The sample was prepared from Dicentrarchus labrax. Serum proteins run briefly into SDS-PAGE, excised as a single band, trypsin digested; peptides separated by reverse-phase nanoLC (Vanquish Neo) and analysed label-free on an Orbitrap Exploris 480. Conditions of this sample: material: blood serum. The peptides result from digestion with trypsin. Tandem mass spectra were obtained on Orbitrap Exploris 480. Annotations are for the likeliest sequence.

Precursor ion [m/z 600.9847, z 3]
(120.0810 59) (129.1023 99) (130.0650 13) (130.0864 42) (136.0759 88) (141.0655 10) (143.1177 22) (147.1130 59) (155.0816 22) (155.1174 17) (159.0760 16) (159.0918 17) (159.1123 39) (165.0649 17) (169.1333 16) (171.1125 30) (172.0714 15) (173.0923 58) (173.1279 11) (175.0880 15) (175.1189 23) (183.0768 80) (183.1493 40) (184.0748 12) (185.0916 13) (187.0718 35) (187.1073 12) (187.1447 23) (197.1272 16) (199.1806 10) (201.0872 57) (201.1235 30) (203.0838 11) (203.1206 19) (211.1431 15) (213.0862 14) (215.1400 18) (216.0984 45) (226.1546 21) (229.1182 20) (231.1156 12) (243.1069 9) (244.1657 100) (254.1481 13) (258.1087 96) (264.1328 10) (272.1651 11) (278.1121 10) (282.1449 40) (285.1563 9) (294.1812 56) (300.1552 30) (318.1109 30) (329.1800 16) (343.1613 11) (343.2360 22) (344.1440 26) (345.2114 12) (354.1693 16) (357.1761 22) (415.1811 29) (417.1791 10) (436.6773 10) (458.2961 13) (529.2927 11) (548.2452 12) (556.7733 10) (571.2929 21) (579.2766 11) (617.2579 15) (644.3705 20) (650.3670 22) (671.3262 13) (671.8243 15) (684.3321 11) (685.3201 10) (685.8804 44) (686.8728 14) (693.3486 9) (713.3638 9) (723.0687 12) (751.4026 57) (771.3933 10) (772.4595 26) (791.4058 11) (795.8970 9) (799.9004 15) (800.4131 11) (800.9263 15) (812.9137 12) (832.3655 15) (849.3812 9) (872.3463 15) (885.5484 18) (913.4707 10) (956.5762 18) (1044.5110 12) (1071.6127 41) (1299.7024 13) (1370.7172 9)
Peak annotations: y1-H2O = 129.1023, y1-NH3 = 130.0864, y1 = 147.1130, a2 = 173.0923, b2-H2O = 183.0768, b2 = 201.0872, y2-H2O = 226.1546, y2 = 244.1657, a3 = 272.1651, b3-H2O = 282.1449, b3 = 300.1552, MAD internal = 318.1109, DID internal = 344.1440, y3 = 345.2114, ADID internal = 415.1811, VMAD internal = 417.1791, y4 = 458.2961, b6 = 617.2579, y6 = 644.3705, y12^2 = 650.3670, y13^2 = 685.8804, y14^2 = 751.4026, y7 = 772.4595, y15^2 = 800.9263, y8 = 885.5484, y9 = 956.5762, y10 = 1071.6127, y12 = 1299.7024
Likeliest peptide: (ac)-ASVMADIDALKADITPK
Est. probability: 85%
Not ruled out: anything else (15%)
Calculated monoisotopic mass: 1799.9339 Da
Precursor mass error: -0.9 ppm
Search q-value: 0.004
Residues the ladder does not order: A1-S2, A12-D13